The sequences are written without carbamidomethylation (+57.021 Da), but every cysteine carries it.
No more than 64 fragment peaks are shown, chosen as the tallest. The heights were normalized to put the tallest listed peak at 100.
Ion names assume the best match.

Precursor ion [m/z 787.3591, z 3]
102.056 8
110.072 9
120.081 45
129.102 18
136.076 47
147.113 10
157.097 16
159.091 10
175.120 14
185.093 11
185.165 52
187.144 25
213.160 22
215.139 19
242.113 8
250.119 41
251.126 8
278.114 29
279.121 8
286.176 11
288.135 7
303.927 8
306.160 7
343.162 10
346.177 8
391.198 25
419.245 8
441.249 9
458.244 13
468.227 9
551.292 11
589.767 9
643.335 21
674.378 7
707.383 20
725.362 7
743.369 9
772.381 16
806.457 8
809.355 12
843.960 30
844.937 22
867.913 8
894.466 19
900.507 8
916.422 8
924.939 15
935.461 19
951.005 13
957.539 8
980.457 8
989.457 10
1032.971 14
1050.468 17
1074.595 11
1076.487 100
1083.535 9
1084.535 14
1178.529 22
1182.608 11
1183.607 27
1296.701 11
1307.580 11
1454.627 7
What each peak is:
mz,ion
102.056,imm. E
110.072,imm. H
120.081,imm. F
136.076,imm. Y
157.097,a2
159.091,imm. W
175.120,y1
185.093,b2
242.113,b3
306.160,y2
343.162,b4
419.245,y3
468.227,y7²⁺
589.767,y10²⁺
643.335,y5
725.362,b7-H2O
743.369,b7
772.381,y6
809.355,y13²⁺
916.422,y15²⁺
1050.468,y8
1178.529,y10
1307.580,y11
1454.627,y12
Sequence: SPGTWTIYFEGADYESHLMR - 0.99
PTMs: none
Formula: C107H150N26O33S
Error: -1.0 ppm
Intensity explained: 32%
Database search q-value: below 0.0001
Protein: Afadin (Afdn, Q9QZQ1)
Protein positions: 973-992
Order not fixed by the main ion series: S1-P2, T6-I7, G11-A12, S16-H17
Apparently also in the isolation window: NYIVEDGDIIFFK [z=2] - y1 147.113, b2 278.114, b3 391.198, y3 441.249, y9 1083.535, y10 1182.608

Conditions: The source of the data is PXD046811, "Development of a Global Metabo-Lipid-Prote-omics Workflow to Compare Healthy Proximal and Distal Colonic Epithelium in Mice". Taxon: Mus musculus. The sample: genotype: wild type; health: healthy. Digested with trypsin. Instrument = Q Exactive HF-X; fragmentation = HCD.